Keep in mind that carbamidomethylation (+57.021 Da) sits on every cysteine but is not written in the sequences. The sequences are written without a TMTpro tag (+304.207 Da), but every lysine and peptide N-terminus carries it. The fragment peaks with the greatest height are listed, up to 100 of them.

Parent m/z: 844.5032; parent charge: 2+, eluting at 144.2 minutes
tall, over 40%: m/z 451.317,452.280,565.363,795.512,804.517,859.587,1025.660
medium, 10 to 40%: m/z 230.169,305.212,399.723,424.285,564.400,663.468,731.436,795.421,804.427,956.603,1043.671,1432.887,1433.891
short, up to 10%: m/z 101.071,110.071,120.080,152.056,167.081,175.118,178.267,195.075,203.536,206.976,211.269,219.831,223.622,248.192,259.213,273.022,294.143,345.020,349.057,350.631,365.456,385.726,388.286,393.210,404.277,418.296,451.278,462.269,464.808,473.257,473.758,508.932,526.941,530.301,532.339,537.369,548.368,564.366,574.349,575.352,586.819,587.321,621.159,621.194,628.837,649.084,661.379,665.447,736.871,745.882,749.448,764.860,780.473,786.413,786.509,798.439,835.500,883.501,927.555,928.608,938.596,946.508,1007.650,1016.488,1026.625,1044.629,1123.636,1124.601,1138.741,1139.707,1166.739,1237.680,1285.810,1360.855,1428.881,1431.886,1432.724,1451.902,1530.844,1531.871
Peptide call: FLPS(+79.97)PVVIK [0.99]
Mods: phosphorylation on S4
Mass error: -3.1 ppm
Backbone bonds with an ion: 6 of 8
Observed mass: 1686.992 Da
Stretches of unproven order: P3-S4, P5-V6
Peak identities: y1 (451.317) | y2 (564.400) | y3 (663.468) | y5 (859.587) | y7 (1123.636) | b1 (452.280) | b2 (565.363) | b7 (1124.601) | b8 (1237.680) | y6-H3PO4 (928.608) | y6-H3PO4^2 (464.808) | y7-H3PO4 (1025.660) | y8-H3PO4 (1138.741) | b4-H3PO4 (731.436) | b6-H3PO4 (927.555) | b7-H3PO4 (1026.625) | b8-H3PO4 (1139.707) | a1 (424.285) | a2 (537.369) | p-H3PO4^2 (795.512) | p-H2O^2 (835.500) | F immonium (120.080) | cleaved tag (305.212)

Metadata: Phosphoproteomics runs (pSer/pThr/pTyr) of TMT-labelled multiplexed samples, acquired in several TMT batches, each fractionated before LC-MS. Sample details: fraction: 1. Digestion was done with trypsin. The experiment used HCD for fragmentation.